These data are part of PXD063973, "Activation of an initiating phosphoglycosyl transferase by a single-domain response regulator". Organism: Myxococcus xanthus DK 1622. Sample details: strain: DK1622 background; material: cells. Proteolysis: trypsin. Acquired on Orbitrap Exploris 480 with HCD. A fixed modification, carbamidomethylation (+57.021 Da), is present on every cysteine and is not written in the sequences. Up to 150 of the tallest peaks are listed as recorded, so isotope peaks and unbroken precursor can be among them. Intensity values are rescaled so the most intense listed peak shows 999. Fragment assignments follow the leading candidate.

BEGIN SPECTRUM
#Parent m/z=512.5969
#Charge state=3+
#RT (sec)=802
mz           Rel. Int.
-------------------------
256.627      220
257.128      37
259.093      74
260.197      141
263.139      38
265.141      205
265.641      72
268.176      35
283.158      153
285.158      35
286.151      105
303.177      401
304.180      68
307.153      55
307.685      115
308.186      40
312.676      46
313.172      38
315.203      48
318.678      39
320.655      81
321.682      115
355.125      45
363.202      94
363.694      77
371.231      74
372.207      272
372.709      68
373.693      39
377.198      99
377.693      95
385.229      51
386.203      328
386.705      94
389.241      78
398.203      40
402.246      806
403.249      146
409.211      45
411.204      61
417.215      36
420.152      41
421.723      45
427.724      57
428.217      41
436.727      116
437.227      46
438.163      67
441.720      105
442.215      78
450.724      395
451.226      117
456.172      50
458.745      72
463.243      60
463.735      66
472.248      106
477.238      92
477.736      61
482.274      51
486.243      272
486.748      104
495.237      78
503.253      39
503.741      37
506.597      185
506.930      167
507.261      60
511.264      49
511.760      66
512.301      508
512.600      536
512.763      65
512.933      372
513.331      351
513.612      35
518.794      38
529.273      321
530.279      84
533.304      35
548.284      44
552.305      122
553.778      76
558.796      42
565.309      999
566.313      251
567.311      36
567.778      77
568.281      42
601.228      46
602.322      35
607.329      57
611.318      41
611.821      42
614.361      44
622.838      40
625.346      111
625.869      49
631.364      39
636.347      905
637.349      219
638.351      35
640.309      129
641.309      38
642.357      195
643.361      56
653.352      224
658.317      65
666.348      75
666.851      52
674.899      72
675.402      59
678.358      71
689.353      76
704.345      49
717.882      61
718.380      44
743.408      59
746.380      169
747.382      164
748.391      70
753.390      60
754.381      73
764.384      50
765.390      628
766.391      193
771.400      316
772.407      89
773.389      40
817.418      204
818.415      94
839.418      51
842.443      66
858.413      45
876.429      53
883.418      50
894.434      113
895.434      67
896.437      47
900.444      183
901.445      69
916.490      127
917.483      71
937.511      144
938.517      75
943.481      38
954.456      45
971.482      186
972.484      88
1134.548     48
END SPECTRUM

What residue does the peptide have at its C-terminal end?
Arginine (R)

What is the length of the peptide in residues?
12 residues in total.

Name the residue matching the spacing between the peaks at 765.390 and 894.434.
Taking the difference yields 129.044, in agreement with glutamate (E), residue mass 129.043.

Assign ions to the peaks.
303.18: y2 +QR, 402.25: y3 +V, 565.31: y4 +Y, 283.16: y4++, 636.35: y5 +A, 318.68: y5++, 765.39: y6 +E, 894.43: y7 +E, 704.35: y11++, 529.27: b4, 265.14: b4++, 642.36: b5 +L, 321.68: b5++, 771.40: b6 +E, 386.20: b6++, 900.44: b7 +E, 450.72: b7++, 971.48: b8 +A, 486.24: b8++, 1134.55: b9 +Y, 567.78: b9++, 286.15: y2-NH3, 548.28: y4-NH3, 876.43: y7-H2O, 268.18: b2-NH3, 256.63: b4-NH3++, 312.68: b5-H2O++, 313.17: b5-NH3++, 753.39: b6-H2O, 754.38: b6-NH3, 377.20: b6-H2O++, 377.69: b6-NH3++, 883.42: b7-NH3, 441.72: b7-H2O++, 442.22: b7-NH3++, 954.46: b8-NH3, 477.24: b8-H2O++, 614.36: a5, 743.41: a6, 943.48: a8, 506.60: precursor-H2O+++, 512.60: precursor+++, 259.09: int(EE), 263.14: int(YV), 257.13: b4-NH3++ 13C, 265.64: b4++ 13C, 304.18: y2 13C, 386.71: b6++ 13C, 403.25: y3 13C, 451.23: b7++ 13C, 477.74: b8-H2O++ 13C, 486.75: b8++ 13C, 506.93: precursor-H2O+++ 13C, 507.26: precursor-H2O+++ 13C2, 512.93: precursor+++ 13C, 530.28: b4 13C, 566.31: y4 13C, 567.31: y4 13C2, 568.28: b9++ 13C, 637.35: y5 13C, 638.35: y5 13C2, 643.36: b5 13C, 766.39: y6 13C, 772.41: b6 13C, 895.43: y7 13C, 896.44: y7 13C2, 901.45: b7 13C, 972.48: b8 13C

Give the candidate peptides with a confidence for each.
KREDLEEAYVQR [99%]

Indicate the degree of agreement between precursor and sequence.
We calculate m/z 512.5986, so the error is -3.3 ppm.

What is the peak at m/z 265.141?
The m/z 265.141 peak is b4++, meaning the first 4 residues (KRED), charge 2+.